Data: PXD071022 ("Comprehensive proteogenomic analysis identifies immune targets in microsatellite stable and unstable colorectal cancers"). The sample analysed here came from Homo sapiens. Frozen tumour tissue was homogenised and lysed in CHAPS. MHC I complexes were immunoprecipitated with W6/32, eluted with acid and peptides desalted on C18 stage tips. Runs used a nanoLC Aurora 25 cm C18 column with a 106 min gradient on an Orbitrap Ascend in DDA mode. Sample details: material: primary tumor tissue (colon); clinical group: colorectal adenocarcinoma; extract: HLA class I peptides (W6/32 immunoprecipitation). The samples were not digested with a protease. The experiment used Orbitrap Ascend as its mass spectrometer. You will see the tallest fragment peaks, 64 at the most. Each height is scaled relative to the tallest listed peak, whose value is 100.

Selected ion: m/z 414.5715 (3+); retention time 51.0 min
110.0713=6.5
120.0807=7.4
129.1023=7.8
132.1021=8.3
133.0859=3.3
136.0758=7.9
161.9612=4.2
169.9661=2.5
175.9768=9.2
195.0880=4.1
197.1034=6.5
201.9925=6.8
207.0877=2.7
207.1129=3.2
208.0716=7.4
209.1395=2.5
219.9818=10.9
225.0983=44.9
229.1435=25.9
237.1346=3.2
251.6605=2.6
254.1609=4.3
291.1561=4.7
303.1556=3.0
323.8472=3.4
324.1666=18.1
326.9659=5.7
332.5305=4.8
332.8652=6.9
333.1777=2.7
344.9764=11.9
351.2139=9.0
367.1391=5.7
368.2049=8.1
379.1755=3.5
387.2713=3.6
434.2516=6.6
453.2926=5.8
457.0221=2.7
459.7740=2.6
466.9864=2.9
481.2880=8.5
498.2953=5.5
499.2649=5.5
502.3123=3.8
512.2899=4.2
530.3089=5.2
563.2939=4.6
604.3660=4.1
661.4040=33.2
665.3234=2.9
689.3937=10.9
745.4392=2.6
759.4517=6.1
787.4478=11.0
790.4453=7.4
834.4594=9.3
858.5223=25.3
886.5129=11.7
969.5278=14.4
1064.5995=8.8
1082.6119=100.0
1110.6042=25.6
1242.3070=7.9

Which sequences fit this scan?
SHVKEPRYLL (confidence 99%)

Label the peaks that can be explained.
110.0713 (Imm-H), 132.1021 (y1), 136.0758 (Imm-Y), 197.1034 (a2), 207.0877 (b2-H2O), 225.0983 (b2), 291.1561 (b5²⁺), 324.1666 (b3), 434.2516 (b4-H2O), 459.7740 (y7²⁺), 499.2649 (b8²⁺), 530.3089 (internal-PRYL), 563.2939 (b5-H2O), 661.4040 (y5), 790.4453 (y6), 834.4594 (b7), 1082.6119 (a9), 1110.6042 (b9)